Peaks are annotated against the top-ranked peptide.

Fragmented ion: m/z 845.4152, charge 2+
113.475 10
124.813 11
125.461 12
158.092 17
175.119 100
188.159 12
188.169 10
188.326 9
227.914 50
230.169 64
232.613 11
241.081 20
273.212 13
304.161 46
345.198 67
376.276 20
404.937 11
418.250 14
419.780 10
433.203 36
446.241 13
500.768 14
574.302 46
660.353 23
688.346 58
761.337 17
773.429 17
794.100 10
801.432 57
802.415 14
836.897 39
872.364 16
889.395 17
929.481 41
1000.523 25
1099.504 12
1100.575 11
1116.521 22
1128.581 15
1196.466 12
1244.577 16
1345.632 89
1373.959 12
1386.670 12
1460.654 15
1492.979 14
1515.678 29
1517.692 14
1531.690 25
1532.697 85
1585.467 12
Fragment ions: y1 175.119, y2 304.161, y3 433.203, y6 761.337, y7 889.395, y9 1116.521, y10 1244.577, y11 1345.632, b1 345.198, b2 446.241, b3 574.302, b4 688.346, b5 801.432, b6 929.481, b7 1000.523, b8 1128.581, b10 1386.670, y1-NH3 158.092, y7-NH3 872.364, y9-NH3 1099.504, a2 418.250, a4 660.353, a5 773.429, p-NH3²⁺ 836.897, tag ion 230.169
Putative peptide: (+229.16)-DTQNLQAQEEER - 99%
Matched intensity: 65%; Source protein: Smad nuclear-interacting protein 1 (SNIP1, Q8TAD8); Residues: 168-179; Species: Homo sapiens; Residues the ladder does not order: none

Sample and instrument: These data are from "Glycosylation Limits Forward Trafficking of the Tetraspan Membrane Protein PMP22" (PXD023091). Organism(s): Homo sapiens. HEK293 cells transfected with myc-PMP22 variants; anti-myc co-IP from CHAPS lysates, chloroform/methanol precipitation, trypsin digestion, TMT 6-plex labelling; MudPIT LC-MS/MS on Q Exactive HF or Exploris 480, DDA HCD. Conditions of this sample: strain: HEK293; material: cell lysate; treatment: anti-myc co-immunoprecipitation (PMP22 bait); extract: anti-myc immunoprecipitate; method: TMT 6-plex, MudPIT LC-MS/MS. Cleavage enzyme: trypsin. Dissociation method: HCD.